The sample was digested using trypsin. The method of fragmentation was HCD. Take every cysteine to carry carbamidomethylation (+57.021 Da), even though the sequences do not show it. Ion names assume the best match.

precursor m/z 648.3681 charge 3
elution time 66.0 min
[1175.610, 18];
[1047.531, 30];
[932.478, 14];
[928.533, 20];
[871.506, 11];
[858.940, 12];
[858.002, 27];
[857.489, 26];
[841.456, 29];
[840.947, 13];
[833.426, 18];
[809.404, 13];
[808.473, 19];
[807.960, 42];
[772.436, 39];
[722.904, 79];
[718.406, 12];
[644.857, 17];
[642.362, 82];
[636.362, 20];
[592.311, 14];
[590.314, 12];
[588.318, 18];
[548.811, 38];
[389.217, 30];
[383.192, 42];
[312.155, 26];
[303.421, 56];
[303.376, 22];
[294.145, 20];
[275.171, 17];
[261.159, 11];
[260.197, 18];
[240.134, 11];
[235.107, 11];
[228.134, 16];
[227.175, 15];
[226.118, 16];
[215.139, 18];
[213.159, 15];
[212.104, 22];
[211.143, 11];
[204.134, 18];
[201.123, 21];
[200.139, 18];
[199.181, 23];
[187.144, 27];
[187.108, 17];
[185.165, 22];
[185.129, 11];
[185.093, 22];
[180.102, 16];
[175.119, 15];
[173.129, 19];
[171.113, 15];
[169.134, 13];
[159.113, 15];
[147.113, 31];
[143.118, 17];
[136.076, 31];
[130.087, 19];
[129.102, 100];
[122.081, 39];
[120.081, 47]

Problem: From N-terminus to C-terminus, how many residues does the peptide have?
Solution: Length: 19 residues.

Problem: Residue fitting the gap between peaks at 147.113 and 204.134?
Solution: Gap of 57.021 observed, consistent with residue mass 57.021 for glycine (G).

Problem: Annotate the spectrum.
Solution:
m/z 147.113: y1
m/z 204.134: y2
m/z 275.171: y3
m/z 590.314: y6
m/z 718.406: y7
m/z 1047.531: y10
m/z 588.318: y11²⁺
m/z 644.857: y12²⁺
m/z 722.904: y14²⁺
m/z 772.436: y15²⁺
m/z 807.960: y16²⁺
m/z 857.489: y17²⁺
m/z 129.102: y1-H2O
m/z 130.087: y1-NH3
m/z 187.108: y2-NH3
m/z 212.104: b2-H2O
m/z 312.155: b3-NH3
m/z 383.192: b4-NH3
m/z 642.362: p-H2O³⁺
m/z 228.134: internal AVG

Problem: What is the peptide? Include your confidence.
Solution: QTVAVGVIKDVDKSEVAGK [99%]

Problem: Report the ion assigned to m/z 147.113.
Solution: m/z 147.113 = y1; the last residue (K), charge 1+.

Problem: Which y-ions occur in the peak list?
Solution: y1, y2, y3, y6, y7, y10, y11, y12, y14, y15, y16 and y17.

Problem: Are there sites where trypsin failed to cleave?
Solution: 2, C-terminal to K9 and K13.